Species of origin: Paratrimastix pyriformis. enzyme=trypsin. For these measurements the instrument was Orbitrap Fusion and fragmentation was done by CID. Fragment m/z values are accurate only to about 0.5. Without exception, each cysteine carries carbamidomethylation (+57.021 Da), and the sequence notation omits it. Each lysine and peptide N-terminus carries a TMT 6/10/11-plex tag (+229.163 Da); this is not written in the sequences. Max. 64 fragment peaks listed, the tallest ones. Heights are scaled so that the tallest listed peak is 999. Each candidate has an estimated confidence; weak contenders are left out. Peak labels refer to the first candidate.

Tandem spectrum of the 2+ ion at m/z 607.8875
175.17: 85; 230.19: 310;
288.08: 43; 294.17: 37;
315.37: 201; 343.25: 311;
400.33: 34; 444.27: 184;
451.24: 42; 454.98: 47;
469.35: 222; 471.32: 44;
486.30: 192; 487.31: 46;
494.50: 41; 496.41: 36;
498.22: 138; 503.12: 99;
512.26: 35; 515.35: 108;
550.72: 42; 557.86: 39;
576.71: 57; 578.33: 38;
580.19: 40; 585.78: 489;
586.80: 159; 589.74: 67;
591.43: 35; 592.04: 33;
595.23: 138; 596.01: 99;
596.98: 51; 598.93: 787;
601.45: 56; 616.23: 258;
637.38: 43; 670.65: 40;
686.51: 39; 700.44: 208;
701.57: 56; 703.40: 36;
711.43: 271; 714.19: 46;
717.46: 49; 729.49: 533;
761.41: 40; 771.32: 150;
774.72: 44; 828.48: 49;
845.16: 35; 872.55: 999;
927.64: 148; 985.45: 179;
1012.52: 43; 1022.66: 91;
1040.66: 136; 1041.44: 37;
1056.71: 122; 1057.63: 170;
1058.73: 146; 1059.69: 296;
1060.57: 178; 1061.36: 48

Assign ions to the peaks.
mz,ion
175.17,y1
288.08,y2
315.37,a1
343.25,b1
444.27,b2
469.35,y4-NH3
486.30,y4
515.35,b3
598.93,p-H2O++
700.44,y6
711.43,b5-H2O
729.49,b5
771.32,y7
872.55,y8
927.64,b7
1022.66,b8-H2O
1040.66,b8

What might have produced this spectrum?
1) ITATLPTLR, 0.99

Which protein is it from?
Phosphoglycerate kinase (PGK, A0SNX2), residues 37 to 45.

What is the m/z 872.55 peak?
The signal at m/z 872.55 corresponds to y8, namely the last 8 residues (TATLPTLR), charge 1+.

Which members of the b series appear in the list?
b1, b2, b3, b5, b7 and b8.

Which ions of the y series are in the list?
y1, y2, y4, y6, y7 and y8.